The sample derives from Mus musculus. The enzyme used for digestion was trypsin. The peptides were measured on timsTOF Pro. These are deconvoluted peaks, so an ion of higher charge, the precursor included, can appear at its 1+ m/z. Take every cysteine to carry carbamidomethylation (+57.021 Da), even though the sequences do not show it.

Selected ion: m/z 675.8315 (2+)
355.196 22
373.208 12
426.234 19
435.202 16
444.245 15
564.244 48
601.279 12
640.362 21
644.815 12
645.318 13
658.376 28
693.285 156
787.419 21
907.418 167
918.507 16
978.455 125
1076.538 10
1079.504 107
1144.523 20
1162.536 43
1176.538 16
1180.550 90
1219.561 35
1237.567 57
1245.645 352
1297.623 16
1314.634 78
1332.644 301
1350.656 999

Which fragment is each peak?
435.20 y3 +MER; 564.24 y4 +E; 693.29 y5 +E; 907.42 y6 +K(hib); 978.46 y7 +A; 1079.50 y8 +T; 1180.55 y9 +T; 1237.57 y10 +G; 373.21 b4; 444.25 b5 +A; 658.38 b6 +K(hib); 787.42 b7 +E; 1176.54 b10 +EME; 1162.54 y9-18; 1219.56 y10-18; 355.20 b4-18; 426.23 b5-18; 640.36 b6-18; 1350.66 prec

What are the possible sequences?
* LGTTAK(hib)EEMER | fairly confident, 90%

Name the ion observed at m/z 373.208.
The identity of the m/z 373.208 peak is b4: the first 4 residues (LGTT), charge 1+.